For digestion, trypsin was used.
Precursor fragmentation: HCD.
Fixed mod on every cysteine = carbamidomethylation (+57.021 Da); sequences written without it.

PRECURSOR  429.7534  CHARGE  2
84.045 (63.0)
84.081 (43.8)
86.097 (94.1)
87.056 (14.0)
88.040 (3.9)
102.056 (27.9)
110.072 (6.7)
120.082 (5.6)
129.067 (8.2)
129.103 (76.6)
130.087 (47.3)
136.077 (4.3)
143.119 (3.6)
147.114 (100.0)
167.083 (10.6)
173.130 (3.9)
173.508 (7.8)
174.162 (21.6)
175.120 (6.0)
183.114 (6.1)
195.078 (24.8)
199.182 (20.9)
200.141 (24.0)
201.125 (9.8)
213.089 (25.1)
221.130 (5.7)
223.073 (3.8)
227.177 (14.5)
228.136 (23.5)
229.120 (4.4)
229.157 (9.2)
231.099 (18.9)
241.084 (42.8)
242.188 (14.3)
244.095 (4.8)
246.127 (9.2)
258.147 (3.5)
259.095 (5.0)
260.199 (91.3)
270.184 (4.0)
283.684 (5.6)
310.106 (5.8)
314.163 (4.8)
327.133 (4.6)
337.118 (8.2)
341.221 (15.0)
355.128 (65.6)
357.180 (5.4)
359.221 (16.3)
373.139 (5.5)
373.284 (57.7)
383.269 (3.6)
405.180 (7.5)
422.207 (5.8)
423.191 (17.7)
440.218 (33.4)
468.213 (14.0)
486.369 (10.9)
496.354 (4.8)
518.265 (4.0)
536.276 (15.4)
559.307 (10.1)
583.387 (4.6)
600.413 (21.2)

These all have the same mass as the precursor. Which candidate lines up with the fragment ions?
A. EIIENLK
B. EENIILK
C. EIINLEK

Option B: EENIILK.

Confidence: 0.99
Fragment annotation:
  147.114 y1+
  86.097 immonium L/I
  260.199 y2+
  129.103 y1-H2O+
  355.128 b3-H2O+
  84.045 immonium E-H2O
  373.284 y3+
  130.087 y1-NH3+
  84.081 immonium K-NH3
  241.084 b2-H2O+
  102.056 a1+
  200.141 int. NI-CO
  228.136 int. NI
  600.413 y5+
  199.182 int. II-CO
  231.099 a2+
  341.221 int. NII
  227.177 int. II
  242.188 y2-H2O+
  468.213 b4-H2O+
  87.056 immonium N
  486.369 y4+
  373.139 b3+
  357.180 int. ENI
  259.095 b2+
  244.095 int. EN
  583.387 y5-NH3+